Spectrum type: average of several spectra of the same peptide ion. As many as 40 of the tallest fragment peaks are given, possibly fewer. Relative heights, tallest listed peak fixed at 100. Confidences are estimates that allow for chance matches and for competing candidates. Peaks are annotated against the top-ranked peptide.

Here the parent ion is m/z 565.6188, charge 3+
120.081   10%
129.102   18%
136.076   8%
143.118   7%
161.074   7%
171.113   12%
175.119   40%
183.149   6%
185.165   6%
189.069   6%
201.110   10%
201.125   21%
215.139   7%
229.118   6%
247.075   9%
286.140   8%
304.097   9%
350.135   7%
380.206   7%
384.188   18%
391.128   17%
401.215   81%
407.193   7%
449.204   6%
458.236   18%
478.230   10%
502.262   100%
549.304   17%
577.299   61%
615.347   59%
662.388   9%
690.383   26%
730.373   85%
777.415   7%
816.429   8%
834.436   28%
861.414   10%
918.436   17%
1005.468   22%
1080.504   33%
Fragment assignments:
  175.12 y1
  401.22 y3
  201.11 y3++
  502.26 y4
  615.35 y5
  730.37 y6
  861.41 y7
  918.44 y8
  1005.47 y9
  407.19 b3
  478.23 b4
  577.30 b5
  690.38 b6
  777.42 b7
  834.44 b8
  1080.50 b10
  384.19 y3-NH3
  380.21 b7-H2O++
  816.43 b8-H2O
  549.30 a5
  662.39 a6
  143.12 internal AV-CO
  161.07 internal GM-CO
  171.11 internal AV
  189.07 internal GM
  201.13 internal IS
  215.14 internal IT
  229.12 internal DI
  247.08 internal MD
  286.14 internal DAV
  304.10 internal GMD
  350.14 internal YDA
  391.13 internal SGMD
  449.20 internal YDAV
  136.08 immonium Y
Candidate peptides:
#1 KYDAVISGMDITPER | 99%
Chemical formula: C73H119N19O25S
Calculated mass: 1693.8345 Da
Matched intensity: 93%
Order not shown by the fragments: K1-D3, P13-E14

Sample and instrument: The sample was taken from Escherichia coli. Fragmentation = HCD.